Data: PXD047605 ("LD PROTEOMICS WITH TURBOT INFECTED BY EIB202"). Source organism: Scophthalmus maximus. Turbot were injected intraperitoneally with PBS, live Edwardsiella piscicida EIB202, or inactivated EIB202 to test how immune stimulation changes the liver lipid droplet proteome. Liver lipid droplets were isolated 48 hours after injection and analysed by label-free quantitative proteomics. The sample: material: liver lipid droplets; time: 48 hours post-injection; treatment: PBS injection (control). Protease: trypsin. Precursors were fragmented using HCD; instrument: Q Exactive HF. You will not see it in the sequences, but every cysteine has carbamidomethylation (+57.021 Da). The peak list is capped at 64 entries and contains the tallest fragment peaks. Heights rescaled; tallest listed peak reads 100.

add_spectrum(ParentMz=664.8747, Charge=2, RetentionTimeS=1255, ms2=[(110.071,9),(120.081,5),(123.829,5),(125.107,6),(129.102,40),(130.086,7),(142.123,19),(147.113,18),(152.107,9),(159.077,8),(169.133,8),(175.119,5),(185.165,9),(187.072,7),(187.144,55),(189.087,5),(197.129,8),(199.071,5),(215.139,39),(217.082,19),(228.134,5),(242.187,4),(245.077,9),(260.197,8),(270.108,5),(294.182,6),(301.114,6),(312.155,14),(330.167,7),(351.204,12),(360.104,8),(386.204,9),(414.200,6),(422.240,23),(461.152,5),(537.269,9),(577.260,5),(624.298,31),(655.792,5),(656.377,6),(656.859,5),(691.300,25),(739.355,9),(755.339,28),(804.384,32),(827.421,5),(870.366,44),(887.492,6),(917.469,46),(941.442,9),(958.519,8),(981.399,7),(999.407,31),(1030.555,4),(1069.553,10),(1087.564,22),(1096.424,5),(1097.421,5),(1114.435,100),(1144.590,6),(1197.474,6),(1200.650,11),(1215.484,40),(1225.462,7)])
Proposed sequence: KLEAANAELELK, 90%
Mass error: +0.1 ppm; Cleavages seen: 7 of 11; Order not shown by the fragments: A5-E8, L9-E10
Peak identities:
129.102	y1-H2O
130.086	y1-NH3
147.113	y1
242.187	b2
260.197	y2
827.421	b8
887.492	y8
958.519	y9
1069.553	b10
1087.564	y10
1200.650	y11
Likely co-fragmented peptide: LTDEDMSDAGFK/2 at m/z 664.79, with b2 215.139, y2 294.182, b3 330.167, y3 351.204, y4 422.240, y5 537.269, y6 624.298, y7 755.339, y8 870.366, y9 999.407, y10 1114.435, y11 1215.484